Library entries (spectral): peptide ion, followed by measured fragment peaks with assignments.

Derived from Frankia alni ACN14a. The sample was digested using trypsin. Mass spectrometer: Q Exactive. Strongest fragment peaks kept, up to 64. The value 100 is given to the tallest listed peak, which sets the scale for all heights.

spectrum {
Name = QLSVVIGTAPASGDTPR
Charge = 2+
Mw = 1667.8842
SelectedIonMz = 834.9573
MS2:
* (120.081, 4)
* (136.076, 6)
* (159.113, 3) int SV-CO
* (175.119, 21) y(1)
* (187.107, 5) int SV
* (196.144, 4)
* (197.129, 11)
* (214.155, 22) a(2)
* (224.140, 5) b(2)-H2O
* (225.123, 3) b(2)-NH3
* (228.134, 7)
* (242.150, 24) b(2)
* (249.160, 6)
* (268.165, 5) int SVV-H2O
* (272.171, 8) y(2)
* (274.187, 100)
* (282.181, 7)
* (286.176, 8) int SVV
* (311.172, 18) b(3)-H2O
* (312.157, 4) b(3)-NH3
* (329.183, 16) b(3)
* (341.218, 4)
* (365.218, 7)
* (373.220, 26) y(3)
* (382.247, 5)
* (383.228, 10)
* (392.229, 8)
* (393.212, 13)
* (399.262, 8) int LSVV
* (400.256, 4) a(4)
* (410.240, 29) b(4)-H2O
* (411.225, 22) b(4)-NH3
* (428.249, 10) b(4)
* (482.298, 4)
* (499.325, 6) a(5)
* (509.309, 13) b(5)-H2O
* (510.296, 15) b(5)-NH3
* (527.319, 10) b(5)
* (622.389, 4) b(6)-H2O
* (632.299, 4) y(6)
* (712.401, 4)
* (783.368, 3) y(8)-NH3
* (792.353, 13)
* (800.390, 59) y(8)
* (817.422, 4)
* (825.938, 9) prec-H2O 2+
* (826.428, 10)
* (871.428, 21) y(9)
* (876.495, 7)
* (877.492, 13)
* (912.977, 6)
* (962.515, 4)
* (972.473, 20) y(10)
* (985.475, 4)
* (1011.483, 7) y(11)-H2O
* (1029.496, 97) y(11)
* (1124.561, 5) y(12)-H2O
* (1142.580, 68) y(12)
* (1241.647, 34) y(13)
* (1243.674, 5)
* (1340.725, 9) y(14)
* (1394.654, 12)
* (1395.661, 60)
* (1427.750, 17) y(15)
}
How sure: good

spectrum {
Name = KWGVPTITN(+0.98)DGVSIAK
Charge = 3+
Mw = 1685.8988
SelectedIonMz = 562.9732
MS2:
* (120.081, 15)
* (129.102, 38) y(1)-H2O
* (136.076, 32)
* (141.066, 14)
* (143.118, 8)
* (147.113, 14) y(1)
* (159.076, 15)
* (159.092, 10) imm. W
* (169.134, 15)
* (171.113, 12)
* (175.119, 32)
* (181.097, 14)
* (183.149, 14)
* (187.071, 28)
* (187.144, 55)
* (197.129, 17)
* (199.108, 11)
* (201.123, 26) y(2)-NH3
* (215.139, 16)
* (218.150, 23) y(2)
* (229.119, 20)
* (235.144, 17)
* (242.149, 10)
* (254.150, 10) int GVP
* (263.145, 8)
* (272.168, 11)
* (300.155, 8)
* (311.171, 9)
* (312.190, 16) int PTI
* (332.108, 10) int TN(+0.98)D
* (368.729, 8)
* (379.208, 14)
* (418.266, 32) y(4)
* (443.277, 10) a(4)
* (453.232, 11) y(9) 2+
* (471.271, 41) b(4)
* (482.311, 12)
* (526.273, 10)
* (574.355, 41) y(6)
* (583.299, 66)
* (584.293, 17)
* (586.295, 11)
* (590.345, 10)
* (641.380, 11) a(6)
* (651.361, 47) b(6)-H2O
* (654.336, 20)
* (655.356, 9)
* (669.372, 61) b(6)
* (685.368, 13)
* (689.386, 25) y(7)
* (711.357, 100)
* (713.400, 11)
* (715.370, 12)
* (736.399, 40)
* (782.458, 26) b(7)
* (804.410, 69) y(8)
* (808.372, 8)
* (814.407, 14)
* (826.384, 94)
* (876.528, 8)
* (885.445, 26)
* (905.458, 62) y(9)
* (928.487, 9)
* (939.470, 18)
}
How sure: firm

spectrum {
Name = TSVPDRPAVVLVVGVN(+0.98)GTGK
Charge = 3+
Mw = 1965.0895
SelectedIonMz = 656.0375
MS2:
* (157.133, 8)
* (161.092, 10) a(2)
* (171.076, 14) b(2)-H2O
* (171.149, 9)
* (175.119, 14)
* (183.149, 8)
* (185.128, 11)
* (185.165, 12) int VL-CO
* (186.123, 8) y(2)-H2O
* (189.087, 21) b(2)
* (204.134, 15) y(2)
* (211.144, 7)
* (213.160, 15) int VL
* (241.082, 20)
* (256.165, 12) int VVG
* (259.092, 11)
* (270.145, 36) b(3)-H2O
* (305.182, 13) y(3)
* (338.183, 9)
* (344.189, 10) y(4)-H2O
* (362.203, 42) y(4)
* (372.176, 21)
* (435.720, 8)
* (443.213, 8)
* (459.219, 14) y(5)-H2O
* (462.250, 11) b(9) 2+
* (477.230, 75) y(5)
* (484.245, 25)
* (500.303, 9)
* (502.780, 8) b(10)-H2O 2+
* (511.784, 15) b(10) 2+
* (576.299, 21) y(6)
* (615.310, 13) y(7)-H2O
* (633.320, 100) y(7)
* (636.345, 17) int PDRPAV
* (639.385, 8)
* (710.905, 7)
* (714.379, 8) y(8)-H2O
* (732.389, 75) y(8)
* (734.413, 8)
* (735.414, 30)
* (815.975, 11)
* (824.424, 8) b(8)
* (825.443, 8)
* (831.459, 35) y(9)
* (839.979, 40) y(17) 2+
* (848.502, 22)
* (870.433, 28)
* (895.499, 9) a(9)
* (914.529, 9)
* (915.532, 12)
* (923.495, 45) b(9)
* (944.540, 13) y(10)
* (947.571, 12)
* (967.486, 20)
* (994.570, 12) a(10)
* (1022.564, 67) b(10)
* (1024.516, 34)
* (1046.635, 8)
* (1107.655, 10) a(11)
* (1123.571, 11)
* (1125.667, 7)
* (1135.648, 44) b(11)
* (1234.721, 12) b(12)
}
How sure: firm

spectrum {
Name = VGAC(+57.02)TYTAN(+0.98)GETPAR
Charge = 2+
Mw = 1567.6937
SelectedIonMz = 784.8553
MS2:
* (129.103, 4) a(2)
* (133.043, 34) imm. C(cam)
* (136.076, 3) imm. Y
* (157.097, 36) b(2)
* (171.077, 7)
* (175.120, 19) y(1)
* (183.113, 10)
* (216.674, 3)
* (224.103, 2)
* (228.134, 23) b(3)
* (232.075, 9) int AC(+57.02)
* (234.090, 7) int C(+57.02)T-CO
* (242.114, 6)
* (244.075, 7) int C(+57.02)T-H2O
* (245.160, 19)
* (262.085, 10) int C(+57.02)T
* (265.118, 4) int TY
* (281.125, 11)
* (289.099, 11) int GAC(+57.02)
* (297.156, 7)
* (299.135, 9)
* (309.155, 3)
* (315.111, 3) int AC(+57.02)T-H2O
* (326.180, 11) y(3)-NH3
* (333.122, 2) int AC(+57.02)T
* (343.209, 29) y(3)
* (360.170, 10) a(4)
* (372.135, 6)
* (380.192, 9)
* (388.165, 10) b(4)
* (390.144, 3) int GAC(+57.02)T
* (400.232, 2)
* (407.139, 8)
* (444.190, 6)
* (444.256, 26) y(4)
* (461.219, 2)
* (471.202, 7) b(5)-H2O
* (506.207, 2)
* (508.189, 3)
* (535.196, 3)
* (543.255, 6)
* (553.211, 6)
* (573.295, 3) y(5)
* (582.265, 3) y(11)-H2O 2+
* (630.321, 82) y(6)
* (634.273, 2)
* (662.285, 8) y(12)-H2O 2+
* (699.344, 3)
* (727.338, 6) y(7)-H2O
* (728.323, 9) y(7)-NH3
* (735.307, 3)
* (745.348, 96) y(7)
* (816.386, 80) y(8)
* (818.400, 3)
* (873.403, 3)
* (899.432, 6)
* (917.433, 100) y(9)
* (1062.485, 3) y(10)-H2O
* (1080.497, 78) y(10)
* (1163.529, 8) y(11)-H2O
* (1181.544, 57) y(11)
* (1341.571, 7) y(12)
* (1469.637, 3) y(14)
* (1470.618, 3)
}
How sure: firm

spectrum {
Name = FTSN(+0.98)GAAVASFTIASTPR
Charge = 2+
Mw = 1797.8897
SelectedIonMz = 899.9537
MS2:
* (145.061, 2)
* (171.076, 2)
* (175.119, 3) y(1)
* (176.107, 10)
* (221.129, 14) a(2)
* (231.113, 10) b(2)-H2O
* (242.077, 2)
* (244.093, 5) int N(+0.98)GA
* (249.123, 9) b(2)
* (255.145, 3) y(2)-NH3
* (272.171, 9) y(2)
* (285.119, 3)
* (287.135, 3)
* (303.131, 2)
* (313.114, 8)
* (315.130, 7) int N(+0.98)GAA
* (318.145, 8) b(3)-H2O
* (331.124, 3) int SN(+0.98)GA
* (366.141, 2)
* (373.220, 5) y(3)
* (374.171, 2)
* (384.151, 15)
* (386.209, 2)
* (396.148, 3)
* (402.161, 6)
* (414.155, 2)
* (414.200, 3)
* (460.251, 9) y(4)
* (467.187, 4)
* (473.237, 4)
* (483.220, 7)
* (485.194, 4)
* (501.230, 4)
* (503.206, 2)
* (529.309, 5)
* (531.290, 17) y(5)
* (534.224, 2)
* (543.220, 5)
* (554.260, 2)
* (561.230, 4) b(6)-H2O
* (579.240, 2) b(6)
* (584.269, 3)
* (614.256, 5)
* (632.268, 6) b(7)-H2O
* (644.375, 7) y(6)
* (650.276, 3) b(7)
* (703.332, 2)
* (713.328, 2)
* (731.336, 3) b(8)-H2O
* (745.420, 15) y(7)
* (749.349, 2) b(8)
* (785.888, 5)
* (892.490, 16) y(8)
* (979.521, 44) y(9)
* (1006.529, 4)
* (1032.551, 4) y(10)-H2O
* (1050.558, 100) y(10)
* (1131.620, 2) y(11)-H2O
* (1149.627, 50) y(11)
* (1220.665, 42) y(12)
* (1291.702, 14) y(13)
* (1348.723, 10) y(14)
* (1463.753, 11) y(15)
* (1550.782, 12) y(16)
}
How sure: firm

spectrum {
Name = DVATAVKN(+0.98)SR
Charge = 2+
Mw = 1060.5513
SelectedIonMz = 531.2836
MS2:
* (84.081, 2) imm. K-NH3
* (86.097, 5)
* (102.055, 1)
* (110.071, 5)
* (112.087, 4) imm. R-NH3
* (127.086, 2)
* (129.103, 11)
* (141.101, 1)
* (145.097, 4) int AT-CO
* (155.081, 2) int AT-H2O
* (169.096, 2)
* (171.112, 4) int VA
* (173.091, 7) int AT
* (175.119, 27) y(1)
* (187.108, 70) a(2)
* (214.640, 28)
* (215.103, 54) b(2)
* (215.138, 7)
* (216.416, 3)
* (226.118, 6)
* (244.129, 1) int KN(+0.98)
* (253.092, 2)
* (254.152, 1)
* (259.146, 2)
* (262.151, 100) y(2)
* (272.165, 2)
* (286.140, 16) b(3)
* (329.192, 1) y(6)-H2O 2+
* (338.191, 7) y(6) 2+
* (343.198, 1) b(7) 2+
* (360.217, 2)
* (369.177, 9) b(4)-H2O
* (377.179, 23) y(3)
* (387.185, 5) b(4)
* (388.717, 18) y(7) 2+
* (415.229, 13) y(8)-H2O 2+
* (424.174, 1)
* (424.235, 36) y(8) 2+
* (428.271, 2)
* (437.731, 7)
* (440.215, 12) b(5)-H2O
* (458.222, 5) b(5)
* (464.765, 2) y(9)-H2O 2+
* (471.746, 2)
* (473.763, 4)
* (474.270, 2)
* (480.258, 2)
* (497.279, 2)
* (505.274, 14) y(4)
* (508.771, 16)
* (509.787, 1)
* (521.776, 4)
* (522.279, 16) prec-H2O 2+
* (586.319, 2)
* (604.340, 16) y(5)
* (675.379, 20) y(6)
* (686.341, 2)
* (712.321, 6)
* (776.427, 19) y(7)
* (800.418, 7) b(8)
* (801.409, 1)
* (829.437, 1)
* (847.467, 26) y(8)
* (886.433, 4)
}
How sure: firm